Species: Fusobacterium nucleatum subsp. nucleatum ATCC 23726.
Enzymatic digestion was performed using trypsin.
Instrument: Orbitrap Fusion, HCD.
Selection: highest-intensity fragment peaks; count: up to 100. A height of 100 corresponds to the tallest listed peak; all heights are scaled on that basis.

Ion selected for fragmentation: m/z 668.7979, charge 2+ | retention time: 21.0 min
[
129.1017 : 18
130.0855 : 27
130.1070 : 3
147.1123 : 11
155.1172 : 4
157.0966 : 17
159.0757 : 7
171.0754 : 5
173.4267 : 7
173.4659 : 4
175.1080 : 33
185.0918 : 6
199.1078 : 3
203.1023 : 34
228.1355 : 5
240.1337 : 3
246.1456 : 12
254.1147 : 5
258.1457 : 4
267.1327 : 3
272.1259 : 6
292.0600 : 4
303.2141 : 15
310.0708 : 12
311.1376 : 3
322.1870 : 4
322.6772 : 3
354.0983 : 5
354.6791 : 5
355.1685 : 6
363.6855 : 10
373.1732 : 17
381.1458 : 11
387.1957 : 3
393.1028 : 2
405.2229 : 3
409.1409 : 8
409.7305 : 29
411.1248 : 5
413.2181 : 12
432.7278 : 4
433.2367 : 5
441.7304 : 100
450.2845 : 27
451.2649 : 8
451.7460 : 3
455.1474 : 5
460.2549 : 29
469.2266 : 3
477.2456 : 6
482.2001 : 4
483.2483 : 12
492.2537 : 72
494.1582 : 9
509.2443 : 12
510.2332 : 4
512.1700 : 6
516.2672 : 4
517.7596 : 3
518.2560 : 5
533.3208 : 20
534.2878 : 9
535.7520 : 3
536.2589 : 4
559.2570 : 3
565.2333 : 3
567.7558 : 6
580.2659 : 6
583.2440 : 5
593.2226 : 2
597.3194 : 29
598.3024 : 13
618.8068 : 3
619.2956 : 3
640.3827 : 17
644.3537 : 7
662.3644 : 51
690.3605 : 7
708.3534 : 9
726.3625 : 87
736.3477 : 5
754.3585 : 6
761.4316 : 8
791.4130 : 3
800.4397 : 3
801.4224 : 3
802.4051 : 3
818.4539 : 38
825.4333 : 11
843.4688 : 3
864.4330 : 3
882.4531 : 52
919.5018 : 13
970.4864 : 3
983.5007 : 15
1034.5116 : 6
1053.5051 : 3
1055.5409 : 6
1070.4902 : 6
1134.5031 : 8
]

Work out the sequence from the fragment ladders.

The precursor, m/z 668.7979 with charge state 2+, has neutral mass 1335.581 Da.

y ions: C-terminus first, starting mass water plus a proton (19.018):
y1 147.1123: +128.0945 = K
y2 303.2141: +156.1018 = R
y3 450.2845: +147.0704 = F
y4 597.3194: +147.0349 = M(+15.99)
y5 726.3625: +129.0431 = E
y6 825.4333: +99.0708 = V
y7 882.4531: +57.0198 = G
y8 983.5007: +101.0476 = T
y9 1134.5031: +151.0024 = C(+47.98)
Beyond the last y ion, up to the whole peptide (MH+): 202.09 = a gap that fits A + M, or T + T (order open)

Starting from a proton (1.007), the b series reads from the N-terminus:
b2 203.1023: +202.0950 = a gap that fits A + M, or T + T (order open)
b3 354.0983: +150.9960 = C(+47.98)
b4 455.1474: +101.0491 = T
b5 512.1700: +57.0226 = G

Putting the steps together: [202.0950]C[+47.9847]TGVEM[+15.9949]FRK. This is not a full sequence.

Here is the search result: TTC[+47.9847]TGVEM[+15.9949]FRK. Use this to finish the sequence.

202.0950 = TT (calculated 202.095)
The peptide's calculated mass is 1335.580 Da.

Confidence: very likely
What each peak is:
129.1017: y1-H2O+
130.0855: y1-NH3+
130.1070: y1-H2O+ isotope
147.1123: y1+
157.0966: int. GV
159.0757: int. TG
175.1080: a2+
185.0918: b2-H2O+
203.1023: b2+
240.1337: int. TGV-H2O
258.1457: int. TGV
292.0600: int. C[+47.9847]TG-H2O
303.2141: y2+
310.0708: int. C[+47.9847]TG
354.0983: b3+
354.6791: y5-H2O++
355.1685: y5-NH3++
363.6855: y5++
409.1409: int. C[+47.9847]TGV
409.7305: y7-CH4SO++
413.2181: y6++
432.7278: y7-H2O++
441.7304: y7++
450.2845: y3+
455.1474: b4+
460.2549: y8-CH4SO++
483.2483: y8-H2O++
492.2537: y8++
494.1582: b5-H2O+
512.1700: b5+
533.3208: y4-CH4SO+
535.7520: y9-CH4SO++
536.2589: y9-CH4SO++ isotope
567.7558: y9++
593.2226: b6-H2O+
597.3194: y4+
662.3644: y5-CH4SO+
708.3534: y5-H2O+
726.3625: y5+
761.4316: y6-CH4SO+
818.4539: y7-CH4SO+
825.4333: y6+
864.4330: y7-H2O+
882.4531: y7+
919.5018: y8-CH4SO+
983.5007: y8+
1070.4902: y9-CH4SO+
1134.5031: y9+